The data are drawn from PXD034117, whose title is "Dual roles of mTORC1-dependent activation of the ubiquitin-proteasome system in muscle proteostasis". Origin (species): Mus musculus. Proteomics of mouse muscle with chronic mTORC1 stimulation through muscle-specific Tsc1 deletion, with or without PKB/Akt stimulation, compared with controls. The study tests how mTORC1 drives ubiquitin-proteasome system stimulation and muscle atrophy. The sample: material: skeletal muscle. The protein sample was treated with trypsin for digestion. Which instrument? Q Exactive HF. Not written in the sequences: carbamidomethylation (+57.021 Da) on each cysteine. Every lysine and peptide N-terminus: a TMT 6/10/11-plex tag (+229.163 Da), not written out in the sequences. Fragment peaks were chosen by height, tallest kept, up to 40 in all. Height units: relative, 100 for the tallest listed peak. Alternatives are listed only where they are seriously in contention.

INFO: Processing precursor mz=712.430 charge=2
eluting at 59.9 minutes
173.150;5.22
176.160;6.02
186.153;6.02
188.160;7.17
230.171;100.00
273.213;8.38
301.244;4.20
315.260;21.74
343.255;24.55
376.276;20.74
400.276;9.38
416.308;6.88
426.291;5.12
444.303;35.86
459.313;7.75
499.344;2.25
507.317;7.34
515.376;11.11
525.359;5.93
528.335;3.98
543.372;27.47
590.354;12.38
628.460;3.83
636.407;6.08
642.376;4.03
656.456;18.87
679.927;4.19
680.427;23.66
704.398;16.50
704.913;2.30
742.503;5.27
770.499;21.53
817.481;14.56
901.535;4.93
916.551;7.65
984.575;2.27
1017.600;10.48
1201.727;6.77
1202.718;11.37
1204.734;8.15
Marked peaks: [(230.171, "cleaved tag"), (444.303, "b2+"), (543.372, "b3+"), (343.255, "b1+"), (680.427, "p-CH4SO++"), (315.260, "a1+"), (770.499, "b5+"), (376.276, "y1+"), (656.456, "b4+"), (704.398, "y4-CH4SO+"), (817.481, "y5-CH4SO+"), (590.354, "y3-CH4SO+"), (515.376, "a3+"), (1017.600, "y7-CH4SO+"), (916.551, "y6-CH4SO+"), (507.317, "y2+"), (416.308, "a2+"), (525.359, "b3-H2O+"), (742.503, "a5+"), (426.291, "b2-H2O+"), (628.460, "a4+"), (984.575, "b7-CH4SO+")]
Interpretation: LTVLNM[Oxidation]MK, 80%; LTVLNMM[Oxidation]K, 15%
The site of the modification is ambiguous.
Source protein: Titin (Ttn, A2ASS6)